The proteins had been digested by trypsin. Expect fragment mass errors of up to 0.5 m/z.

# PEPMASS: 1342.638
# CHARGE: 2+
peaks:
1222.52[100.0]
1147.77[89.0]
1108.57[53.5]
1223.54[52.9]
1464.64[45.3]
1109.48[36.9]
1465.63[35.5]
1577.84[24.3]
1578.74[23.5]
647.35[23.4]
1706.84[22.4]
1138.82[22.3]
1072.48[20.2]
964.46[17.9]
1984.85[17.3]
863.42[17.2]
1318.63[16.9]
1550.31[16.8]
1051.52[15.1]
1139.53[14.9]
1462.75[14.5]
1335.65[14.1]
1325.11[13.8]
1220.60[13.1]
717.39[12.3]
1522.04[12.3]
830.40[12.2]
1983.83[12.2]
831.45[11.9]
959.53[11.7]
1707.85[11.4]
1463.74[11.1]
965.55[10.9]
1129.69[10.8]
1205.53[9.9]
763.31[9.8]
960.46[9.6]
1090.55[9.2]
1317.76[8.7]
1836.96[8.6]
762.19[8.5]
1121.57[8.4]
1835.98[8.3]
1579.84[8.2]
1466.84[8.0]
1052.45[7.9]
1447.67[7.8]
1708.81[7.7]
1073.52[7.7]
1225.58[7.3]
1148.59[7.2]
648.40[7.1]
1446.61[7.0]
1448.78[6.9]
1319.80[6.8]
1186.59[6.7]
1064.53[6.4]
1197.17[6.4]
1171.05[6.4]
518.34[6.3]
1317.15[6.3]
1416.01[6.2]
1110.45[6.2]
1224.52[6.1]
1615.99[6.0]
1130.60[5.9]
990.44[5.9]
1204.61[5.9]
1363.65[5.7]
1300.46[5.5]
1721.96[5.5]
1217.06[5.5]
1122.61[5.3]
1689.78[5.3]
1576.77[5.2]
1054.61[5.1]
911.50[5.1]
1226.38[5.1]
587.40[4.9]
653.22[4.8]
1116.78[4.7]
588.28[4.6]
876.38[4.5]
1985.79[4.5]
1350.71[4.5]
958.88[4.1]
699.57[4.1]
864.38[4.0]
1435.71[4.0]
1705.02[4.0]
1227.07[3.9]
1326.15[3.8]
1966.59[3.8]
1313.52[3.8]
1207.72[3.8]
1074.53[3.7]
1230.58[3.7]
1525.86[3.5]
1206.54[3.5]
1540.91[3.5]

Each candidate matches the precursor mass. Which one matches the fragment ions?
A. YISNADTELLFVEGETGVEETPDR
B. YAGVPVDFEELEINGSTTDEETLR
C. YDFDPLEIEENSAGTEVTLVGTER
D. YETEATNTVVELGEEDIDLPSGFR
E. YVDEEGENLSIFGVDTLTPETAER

B
b and y ions matched in the spectrum: 3 for A, 20 for B, 5 for C, 5 for D and 1 for E.

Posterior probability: 99%
Annotation:
1222.52  y11
1147.77  y20^2+
1108.57  y10
1223.54  y11 M+1
1464.64  y13
1109.48  y10 M+1
1465.63  y13 M+1
1577.84  y14
1578.74  y14 M+1
647.35  y5
1706.84  y15
964.46  y8
863.42  y7
1318.63  y12-NH3
1051.52  y9
1462.75  b13
1335.65  y12
1220.60  b11
1707.85  y15 M+1
1463.74  b13 M+1
965.55  y8 M+1
1205.53  y11-NH3
1836.96  y16 M+1
1835.98  y16
1052.45  y9 M+1
1447.67  y13-NH3
1225.58  y22^2+
648.40  y5 M+1
1446.61  y13-H2O
1448.78  y13-NH3 M+1
1319.80  y12-NH3 M+1
1197.17  y21^2+
518.34  y4
1204.61  y11-H2O
1689.78  y15-NH3
1576.77  b14
587.40  b6
864.38  y7 M+1
1206.54  y11-NH3 M+1